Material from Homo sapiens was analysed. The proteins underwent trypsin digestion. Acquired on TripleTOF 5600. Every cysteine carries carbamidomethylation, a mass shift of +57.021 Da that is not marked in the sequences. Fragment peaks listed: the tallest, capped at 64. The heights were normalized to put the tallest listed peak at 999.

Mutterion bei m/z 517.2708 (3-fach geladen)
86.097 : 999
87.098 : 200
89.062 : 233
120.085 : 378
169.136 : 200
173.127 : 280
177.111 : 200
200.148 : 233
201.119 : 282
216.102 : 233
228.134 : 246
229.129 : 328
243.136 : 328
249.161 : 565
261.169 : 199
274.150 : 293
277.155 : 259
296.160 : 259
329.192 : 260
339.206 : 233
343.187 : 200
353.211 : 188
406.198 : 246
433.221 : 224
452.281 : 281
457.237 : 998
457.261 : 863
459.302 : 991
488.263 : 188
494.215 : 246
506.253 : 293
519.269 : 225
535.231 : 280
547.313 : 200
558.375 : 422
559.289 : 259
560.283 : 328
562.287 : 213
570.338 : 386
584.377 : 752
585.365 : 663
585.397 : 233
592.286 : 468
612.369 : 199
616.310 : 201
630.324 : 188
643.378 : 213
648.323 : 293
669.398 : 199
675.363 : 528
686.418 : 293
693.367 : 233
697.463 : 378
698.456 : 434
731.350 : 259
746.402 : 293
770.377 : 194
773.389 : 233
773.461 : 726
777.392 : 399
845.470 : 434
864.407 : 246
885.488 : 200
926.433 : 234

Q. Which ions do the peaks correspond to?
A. y6 (686.418); y7 +S (773.461); b2 +YI (277.155); b3 +E (406.198); b5 +EL (648.323); b7 +ES (864.407); y6-NH3 (669.398); a2 (249.161); L/I immonium (86.097)

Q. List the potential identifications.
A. YIEELESQVAQLK, near certain

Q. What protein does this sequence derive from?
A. ORC ubiquitin ligase 1 (OBI1, Q5W0B1), residues 246 to 258.

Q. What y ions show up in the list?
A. y6 and y7.

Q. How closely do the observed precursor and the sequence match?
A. Since the calculated m/z is 517.2751, the error works out to -8.4 ppm.